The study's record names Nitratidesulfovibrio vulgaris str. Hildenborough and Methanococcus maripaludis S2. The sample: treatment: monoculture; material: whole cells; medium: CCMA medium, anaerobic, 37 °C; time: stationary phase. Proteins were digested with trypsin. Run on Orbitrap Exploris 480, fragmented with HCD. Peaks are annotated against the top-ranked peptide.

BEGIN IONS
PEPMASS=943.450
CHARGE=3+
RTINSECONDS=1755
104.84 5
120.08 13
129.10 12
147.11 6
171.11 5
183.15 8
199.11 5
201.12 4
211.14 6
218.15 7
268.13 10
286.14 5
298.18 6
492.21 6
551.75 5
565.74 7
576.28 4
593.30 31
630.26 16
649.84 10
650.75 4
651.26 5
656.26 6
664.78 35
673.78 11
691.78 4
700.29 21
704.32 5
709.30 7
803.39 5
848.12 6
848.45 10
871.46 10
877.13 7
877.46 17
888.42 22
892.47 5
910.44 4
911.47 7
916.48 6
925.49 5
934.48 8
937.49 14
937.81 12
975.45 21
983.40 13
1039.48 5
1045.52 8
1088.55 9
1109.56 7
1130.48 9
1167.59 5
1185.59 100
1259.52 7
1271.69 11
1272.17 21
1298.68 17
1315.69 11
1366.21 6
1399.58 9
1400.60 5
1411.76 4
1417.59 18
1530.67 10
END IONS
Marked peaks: 147.11 [y1] | 576.28 [y4] | 888.42 [y7] | 975.45 [y8] | 1088.55 [y9] | 1185.59 [y10] | 593.30 [y10^2+] | 1298.68 [y11] | 649.84 [y11^2+] | 1411.76 [y12] | 201.12 [b2] | 983.40 [b9] | 492.21 [b9^2+] | 1130.48 [b10] | 565.74 [b10^2+] | 1259.52 [b11] | 630.26 [b11^2+] | 673.78 [b12^2+] | 1417.59 [b13] | 709.30 [b13^2+] | 1530.67 [b14] | 129.10 [y1-H2O] | 1167.59 [y10-H2O] | 664.78 [b12-H2O^2+] | 1399.58 [b13-H2O] | 700.29 [b13-H2O^2+] | 183.15 [int(LP-CO)] | 211.14 [int(LP)] | 298.18 [int(PLS)] | 120.08 [immonium F]
Match: VTASHEENDFESAILPLSPNTHYEK
Chance of being right: 99%
PTMs: none; Calculated monoisotopic mass: 2827.3301 Da; Intensity explained: 64%; Bonds covered: 13 of 24; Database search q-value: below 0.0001; From protein: Uncharacterized protein (MMP1719, Q6LWJ0); Position in protein: 68-92; Organism: Methanococcus maripaludis; Residues whose order the peaks leave open: V1-T2, A3-D9, P19-T21, H22-E24